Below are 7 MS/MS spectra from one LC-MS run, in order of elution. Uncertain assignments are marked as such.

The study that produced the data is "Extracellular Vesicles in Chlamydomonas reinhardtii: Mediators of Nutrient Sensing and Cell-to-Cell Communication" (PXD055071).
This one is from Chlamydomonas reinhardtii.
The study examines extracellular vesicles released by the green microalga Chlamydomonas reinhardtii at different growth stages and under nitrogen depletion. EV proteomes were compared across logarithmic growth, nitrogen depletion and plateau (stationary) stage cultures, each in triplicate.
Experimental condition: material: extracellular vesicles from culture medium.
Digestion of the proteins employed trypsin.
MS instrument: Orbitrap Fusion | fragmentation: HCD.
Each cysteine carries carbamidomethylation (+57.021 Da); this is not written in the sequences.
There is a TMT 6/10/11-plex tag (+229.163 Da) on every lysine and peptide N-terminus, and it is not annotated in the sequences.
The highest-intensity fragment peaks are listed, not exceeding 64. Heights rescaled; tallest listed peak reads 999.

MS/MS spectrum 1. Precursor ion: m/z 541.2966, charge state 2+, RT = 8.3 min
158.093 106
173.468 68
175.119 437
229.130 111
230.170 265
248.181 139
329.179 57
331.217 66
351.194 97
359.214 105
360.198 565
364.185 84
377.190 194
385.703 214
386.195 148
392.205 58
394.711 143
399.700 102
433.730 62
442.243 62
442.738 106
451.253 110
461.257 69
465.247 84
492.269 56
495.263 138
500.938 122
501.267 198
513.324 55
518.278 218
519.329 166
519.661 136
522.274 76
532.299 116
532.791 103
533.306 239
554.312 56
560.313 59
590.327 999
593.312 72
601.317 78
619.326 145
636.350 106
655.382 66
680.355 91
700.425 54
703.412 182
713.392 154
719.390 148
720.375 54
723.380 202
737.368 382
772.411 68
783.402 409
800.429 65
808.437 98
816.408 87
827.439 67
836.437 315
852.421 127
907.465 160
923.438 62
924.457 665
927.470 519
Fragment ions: y1 +R = 175.119 | y6 = 560.313 | y7 +Y = 723.380 | b1 +E = 359.214 | b2 +Y = 522.274 | b3 +A = 593.312 | b4 +S = 680.355 | b5 +G = 737.368 | b6 +V = 836.437 | b7 +A = 907.465 | y1-NH3 = 158.093 | y2-NH3 = 229.130 | a1 = 331.217 | a6 = 808.437 | precursor-NH3(2+) = 532.791 | tag ion = 230.170
Call: EYASGVAR (probable)
PTMs: only the fixed ones
Molecular formula: C44[13C]4H77N12[15N]O15

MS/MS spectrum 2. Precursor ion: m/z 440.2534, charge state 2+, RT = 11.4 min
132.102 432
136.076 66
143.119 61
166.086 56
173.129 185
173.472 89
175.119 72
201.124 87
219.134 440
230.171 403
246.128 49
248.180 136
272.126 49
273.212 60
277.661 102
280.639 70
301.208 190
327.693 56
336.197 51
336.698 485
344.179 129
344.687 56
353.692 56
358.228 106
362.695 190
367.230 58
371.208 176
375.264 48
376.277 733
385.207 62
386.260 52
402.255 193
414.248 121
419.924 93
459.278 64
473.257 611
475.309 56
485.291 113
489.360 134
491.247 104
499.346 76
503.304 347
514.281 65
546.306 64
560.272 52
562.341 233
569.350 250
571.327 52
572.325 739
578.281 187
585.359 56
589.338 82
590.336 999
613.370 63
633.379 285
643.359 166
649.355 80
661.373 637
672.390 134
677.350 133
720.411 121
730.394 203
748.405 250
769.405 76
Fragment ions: none
Call: unknown

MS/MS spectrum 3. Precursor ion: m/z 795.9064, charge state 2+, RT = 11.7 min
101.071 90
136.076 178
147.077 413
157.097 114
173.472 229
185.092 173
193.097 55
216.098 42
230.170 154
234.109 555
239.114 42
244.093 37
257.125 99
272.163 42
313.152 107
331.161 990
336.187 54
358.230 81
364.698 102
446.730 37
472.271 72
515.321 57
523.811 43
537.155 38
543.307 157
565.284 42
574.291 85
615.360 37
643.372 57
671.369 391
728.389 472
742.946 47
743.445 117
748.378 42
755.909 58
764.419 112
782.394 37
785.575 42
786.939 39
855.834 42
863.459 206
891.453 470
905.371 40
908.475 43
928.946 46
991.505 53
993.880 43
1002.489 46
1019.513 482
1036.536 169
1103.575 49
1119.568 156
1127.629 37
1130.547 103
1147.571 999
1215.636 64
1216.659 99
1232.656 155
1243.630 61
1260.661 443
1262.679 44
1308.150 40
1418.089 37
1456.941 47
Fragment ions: y1 +Q = 147.077 | y2 +S = 234.109 | y3 +P = 331.161 | b1 +Q = 358.230 | b2 +N = 472.271 | b3 +A = 543.307 | b4 +Q = 671.369 | b5 +G = 728.389 | b6 +Y = 891.453 | b7 +Q = 1019.513 | b8 +Q = 1147.571 | b9 +I = 1260.661 | y2-H2O = 216.098 | y3-H2O = 313.152 | b7-NH3 = 1002.489 | b8-NH3 = 1130.547 | b9-NH3 = 1243.630 | a4 = 643.372 | a6 = 863.459 | a8 = 1119.568 | a9 = 1232.656 | internal PS-CO = 157.097 | internal PS = 185.092 | internal QQ = 257.125 | Q immonium = 101.071 | Y immonium = 136.076 | tag ion = 230.170
Call: QNAQGYQQIPSQ (secure)
PTMs: only the fixed ones
Molecular formula: C65[13C]4H108N19[15N]O23

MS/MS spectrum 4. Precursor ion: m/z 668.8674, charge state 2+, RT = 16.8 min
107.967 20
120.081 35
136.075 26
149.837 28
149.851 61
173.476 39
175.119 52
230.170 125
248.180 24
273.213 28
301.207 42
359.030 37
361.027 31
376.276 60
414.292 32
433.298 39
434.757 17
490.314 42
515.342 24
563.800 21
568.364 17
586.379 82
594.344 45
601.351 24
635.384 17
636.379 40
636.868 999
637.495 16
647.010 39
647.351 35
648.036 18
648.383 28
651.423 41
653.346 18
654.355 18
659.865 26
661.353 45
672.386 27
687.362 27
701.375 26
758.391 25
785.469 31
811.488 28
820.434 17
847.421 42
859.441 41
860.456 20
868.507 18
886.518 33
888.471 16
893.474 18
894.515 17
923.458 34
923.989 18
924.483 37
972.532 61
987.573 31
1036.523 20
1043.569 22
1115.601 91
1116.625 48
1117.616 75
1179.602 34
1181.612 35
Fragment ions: y1 +R = 175.119 | y9 = 1036.523 | b1 +A = 301.207 | b2 +I = 414.292 | b3 +T = 515.342 | b4 +A = 586.379 | b6 +PQ = 811.488 | y6-CH4SO = 687.362 | y7-CH4SO = 758.391 | y8-CH4SO = 859.441 | y9-CH4SO = 972.532 | b4-H2O = 568.364 | a1 = 273.213 | precursor-CH4SO(2+) = 636.868 | precursor-H2O(2+) = 659.865 | F immonium = 120.081 | tag ion = 230.170
Call: AITAPQM[+15.9949]FGR (favoured)

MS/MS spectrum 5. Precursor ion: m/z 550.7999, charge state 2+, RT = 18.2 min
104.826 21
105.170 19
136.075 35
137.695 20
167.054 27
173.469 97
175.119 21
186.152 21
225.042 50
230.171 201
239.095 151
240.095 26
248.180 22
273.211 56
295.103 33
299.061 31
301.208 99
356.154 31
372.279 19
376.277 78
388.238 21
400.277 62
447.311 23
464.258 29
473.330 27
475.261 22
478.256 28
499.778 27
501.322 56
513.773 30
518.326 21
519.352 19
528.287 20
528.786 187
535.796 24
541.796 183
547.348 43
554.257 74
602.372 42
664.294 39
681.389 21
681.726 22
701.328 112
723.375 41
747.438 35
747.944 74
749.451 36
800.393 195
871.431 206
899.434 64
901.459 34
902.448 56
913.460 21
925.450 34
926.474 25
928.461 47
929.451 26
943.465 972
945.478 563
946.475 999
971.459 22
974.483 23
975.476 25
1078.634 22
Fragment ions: none
Call: no reliable match

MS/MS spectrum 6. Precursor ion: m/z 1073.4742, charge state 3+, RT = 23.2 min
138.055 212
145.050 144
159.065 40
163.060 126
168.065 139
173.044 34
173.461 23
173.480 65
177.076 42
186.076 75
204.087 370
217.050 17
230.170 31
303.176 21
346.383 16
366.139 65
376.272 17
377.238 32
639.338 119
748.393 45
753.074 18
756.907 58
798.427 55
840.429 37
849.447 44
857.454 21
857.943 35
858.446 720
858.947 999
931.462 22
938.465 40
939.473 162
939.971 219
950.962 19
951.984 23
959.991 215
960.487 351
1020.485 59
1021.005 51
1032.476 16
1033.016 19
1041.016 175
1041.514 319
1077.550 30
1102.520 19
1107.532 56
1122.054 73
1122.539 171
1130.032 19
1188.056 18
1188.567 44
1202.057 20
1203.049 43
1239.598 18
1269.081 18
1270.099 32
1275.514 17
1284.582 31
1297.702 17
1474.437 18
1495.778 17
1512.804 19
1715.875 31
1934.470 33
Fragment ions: none
Call: no confident match

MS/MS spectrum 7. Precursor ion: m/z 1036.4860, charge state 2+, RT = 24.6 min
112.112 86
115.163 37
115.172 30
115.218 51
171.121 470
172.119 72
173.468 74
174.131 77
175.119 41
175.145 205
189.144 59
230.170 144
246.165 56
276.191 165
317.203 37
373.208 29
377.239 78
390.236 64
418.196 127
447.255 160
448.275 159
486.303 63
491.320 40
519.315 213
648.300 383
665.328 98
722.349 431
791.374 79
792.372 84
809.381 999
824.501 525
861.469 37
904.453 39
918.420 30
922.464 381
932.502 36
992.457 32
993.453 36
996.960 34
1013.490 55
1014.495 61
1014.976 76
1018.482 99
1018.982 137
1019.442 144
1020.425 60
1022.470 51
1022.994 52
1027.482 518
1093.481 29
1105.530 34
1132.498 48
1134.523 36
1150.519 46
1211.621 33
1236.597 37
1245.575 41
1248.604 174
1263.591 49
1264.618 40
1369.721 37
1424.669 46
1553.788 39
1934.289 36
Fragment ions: none
Call: unknown